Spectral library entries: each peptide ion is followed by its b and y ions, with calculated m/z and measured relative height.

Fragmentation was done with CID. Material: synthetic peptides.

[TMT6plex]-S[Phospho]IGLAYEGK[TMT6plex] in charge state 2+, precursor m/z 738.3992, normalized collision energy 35
Masse 680.358 Int. 100 (b4)
Masse 796.440 Int. 67 (y5)
Masse 966.546 Int. 62 (y7)
Masse 433.297 Int. 50 (y2)
Masse 725.403 Int. 49 (y4)
Masse 1079.630 Int. 49 (y8)
Masse 562.340 Int. 32 (y3)
Masse 1043.501 Int. 30 (b7)
Masse 751.395 Int. 23 (b5)
Masse 397.169 Int. 19 (b1)
Masse 909.524 Int. 18 (y6)
Masse 914.459 Int. 15 (b6)
Masse 567.274 Int. 13 (b3)
Masse 376.276 Int. 7 (y1)
Masse 1100.523 Int. 4 (b8)
Masse 510.253 Int. 1 (b2)

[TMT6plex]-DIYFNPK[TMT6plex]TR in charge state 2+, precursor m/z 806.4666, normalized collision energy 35
Masse 634.372 Int. 100 (y8 2+)
Masse 1154.652 Int. 27 (y7)
Masse 345.197 Int. 24 (b1)
Masse 730.477 Int. 22 (y4)
Masse 991.589 Int. 18 (y6)
Masse 882.456 Int. 17 (b5)
Masse 1267.736 Int. 17 (y8)
Masse 621.345 Int. 15 (b3)
Masse 768.413 Int. 13 (b4)
Masse 844.520 Int. 13 (y5)
Masse 458.281 Int. 12 (b2)
Masse 719.411 Int. 10 (b8 2+)
Masse 1437.814 Int. 6 (b8)
Masse 668.887 Int. 5 (b7 2+)
Masse 633.424 Int. 4 (y3)
Masse 577.830 Int. 3 (y7 2+)
Masse 496.298 Int. 2 (y6 2+)
Masse 1336.767 Int. 2 (b7)

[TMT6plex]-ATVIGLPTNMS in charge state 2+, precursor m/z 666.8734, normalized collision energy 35
Masse 614.407 Int. 100 (b4)
Masse 784.513 Int. 78 (b6)
Masse 549.234 Int. 71 (y5)
Masse 719.339 Int. 7 (y7)
Masse 501.323 Int. 4 (b3)
Masse 832.423 Int. 3 (y8)
Masse 1096.656 Int. 2 (b9)
Masse 982.613 Int. 1 (b8)

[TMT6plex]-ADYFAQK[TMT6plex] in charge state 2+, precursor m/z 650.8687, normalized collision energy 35
Masse 885.503 Int. 100 (y5)
Masse 416.234 Int. 95 (b2)
Masse 722.440 Int. 31 (y4)
Masse 575.371 Int. 28 (y3)
Masse 1000.530 Int. 24 (y6)
Masse 579.298 Int. 22 (b3)
Masse 925.462 Int. 21 (b6)
Masse 376.276 Int. 20 (y1)
Masse 726.366 Int. 20 (b4)
Masse 797.403 Int. 20 (b5)
Masse 504.334 Int. 15 (y2)
Masse 301.207 Int. 13 (b1)